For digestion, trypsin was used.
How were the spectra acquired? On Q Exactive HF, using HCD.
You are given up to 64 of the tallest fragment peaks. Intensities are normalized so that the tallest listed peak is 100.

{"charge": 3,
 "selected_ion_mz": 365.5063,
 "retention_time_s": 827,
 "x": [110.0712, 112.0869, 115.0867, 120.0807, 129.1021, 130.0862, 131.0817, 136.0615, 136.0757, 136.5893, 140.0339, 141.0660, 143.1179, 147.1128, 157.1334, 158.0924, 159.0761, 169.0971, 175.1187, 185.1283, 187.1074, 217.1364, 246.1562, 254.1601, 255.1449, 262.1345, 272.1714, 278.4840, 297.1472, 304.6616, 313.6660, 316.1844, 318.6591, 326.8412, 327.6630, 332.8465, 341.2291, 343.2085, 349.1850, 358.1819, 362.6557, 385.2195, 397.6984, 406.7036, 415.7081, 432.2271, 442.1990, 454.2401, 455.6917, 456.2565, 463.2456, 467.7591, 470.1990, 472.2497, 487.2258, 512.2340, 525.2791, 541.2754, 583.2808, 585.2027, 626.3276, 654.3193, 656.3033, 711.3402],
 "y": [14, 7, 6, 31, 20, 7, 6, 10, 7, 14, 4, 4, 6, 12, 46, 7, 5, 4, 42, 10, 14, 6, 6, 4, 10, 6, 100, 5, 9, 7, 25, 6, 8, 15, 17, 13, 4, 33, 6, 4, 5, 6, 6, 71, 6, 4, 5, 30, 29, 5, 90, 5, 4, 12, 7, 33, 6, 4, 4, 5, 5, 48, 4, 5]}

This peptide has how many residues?
Peptide length = 9 residues.

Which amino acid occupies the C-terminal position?
R, that is, arginine.

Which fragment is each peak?
- y1 +R, 175.1187
- y2 +P, 272.1714
- y2++, 136.5893
- y3 +A, 343.2085
- y4 +E, 472.2497
- y7++ +RDS[Phospho], 455.6917
- y8++ +L, 512.2340
- b2 +AL, 185.1283
- b3 +R, 341.2291
- b4 +D, 456.2565
- y1-NH3, 158.0924
- y2-H2O, 254.1601
- y2-NH3, 255.1449
- y4-H2O, 454.2401
- y5-H3PO4, 541.2754
- y6-H3PO4, 656.3033
- y7-H3PO4++, 406.7036
- y8-H3PO4++, 463.2456
- b5-H3PO4, 525.2791
- b6-H3PO4, 654.3193
- b6-H3PO4++, 327.6630
- a2, 157.1334
- prec-H3PO4+++, 332.8465
- int AP, 169.0971
- int LRD, 385.2195
- imm. R-NH3, 112.0869

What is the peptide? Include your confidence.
{"ALRDS[Phospho]EAPR": 0.99}

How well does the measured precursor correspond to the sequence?
That is an error of +4.9 ppm, since the calculated m/z is 365.5045.